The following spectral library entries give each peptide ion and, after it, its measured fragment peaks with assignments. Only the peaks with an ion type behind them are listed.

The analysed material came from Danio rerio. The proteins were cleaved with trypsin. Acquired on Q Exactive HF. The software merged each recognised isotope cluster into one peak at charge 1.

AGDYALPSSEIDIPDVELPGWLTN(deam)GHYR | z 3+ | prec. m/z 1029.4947
2496.212 | 26 [y22]
1982.961 | 2 [b19]
1867.937 | 3 [y16]
1754.859 | 39 [y15]
1542.755 | 5 [y13]
1443.698 | 7 [y12]
1332.645 | 4 [b13]
1314.669 | 10 [y11]
1248.627 | 11 [y22^2+]
1201.575 | 100 [y10]
1183.565 | 6 [y10-H2O]
1104.516 | 4 [b11]
861.414 | 9 [y7]
748.339 | 5 [y6]
647.294 | 4 [y5]
629.277 | 31 [internal PSSEID]
591.281 | 16 [b6]
563.281 | 7 [a6]
554.284 | 6 [internal PDVEL]
532.264 | 16 [y4]
514.251 | 7 [y4-H2O]
478.193 | 17 [b5]
450.198 | 4 [a5]
445.194 | 3 [internal SEID]
441.199 | 5 [internal DIPD]
407.157 | 5 [b4]
401.168 | 7 [internal PSSE]
379.162 | 3 [a4]
350.136 | 2 [internal DYA]
348.193 | 4 [internal YAL]
312.156 | 5 [internal PDV]
244.094 | 7 [b3]
235.108 | 5 [internal YA]
215.140 | 2 [internal LT]
213.088 | 3 [internal PD]
Certainty: firm

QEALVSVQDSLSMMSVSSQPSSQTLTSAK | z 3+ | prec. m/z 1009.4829
1588.744 | 2 [b15-H2O]
1507.753 | 3 [y15]
1370.662 | 4 [b13-H2O]
1321.661 | 24 [y13]
1257.645 | 5 [b12]
1239.620 | 12 [b12-H2O]
1234.634 | 8 [y12]
1152.575 | 2 [b11-H2O]
1147.578 | 6 [y11]
1130.573 | 9 [y11-NH3]
1057.500 | 2 [b10]
1019.537 | 100 [y10]
1001.519 | 3 [y10-H2O]
922.489 | 2 [y9]
835.445 | 3 [y8]
748.412 | 1 [y7]
727.395 | 1 [b7]
709.394 | 3 [b7-H2O]
628.338 | 2 [b6]
610.309 | 9 [b6-H2O]
541.300 | 9 [b5]
524.275 | 4 [b5-NH3]
523.289 | 1 [b5-H2O]
519.316 | 2 [y5]
442.230 | 6 [b4]
425.205 | 5 [b4-NH3]
406.229 | 3 [y4]
329.147 | 5 [b3]
312.119 | 1 [b3-NH3]
305.182 | 3 [y3]
258.109 | 3 [b2]
228.135 | 2 [internal VQ]
218.150 | 2 [y2]
216.097 | 1 [internal SQ]
Certainty: good

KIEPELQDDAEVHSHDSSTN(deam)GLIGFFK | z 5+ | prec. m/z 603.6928
2291.003 | 17 [b21]
2287.021 | 27 [y21-H2O]
1930.887 | 4 [b17]
1647.775 | 8 [y15]
997.533 | 4 [y9]
929.455 | 4 [y17-H2O^2+]
896.497 | 25 [y8]
781.472 | 13 [y7]
710.415 | 15 [b6]
611.358 | 63 [y5]
597.326 | 67 [b5]
498.273 | 100 [y4]
468.283 | 3 [b4]
441.252 | 12 [y3]
371.230 | 21 [b3]
353.219 | 5 [b3-H2O]
340.186 | 6 [internal IEP]
318.182 | 4 [internal IGF]
302.099 | 3 [internal DDA]
299.171 | 3 [b5^2+]
294.182 | 30 [y2]
Certainty: firm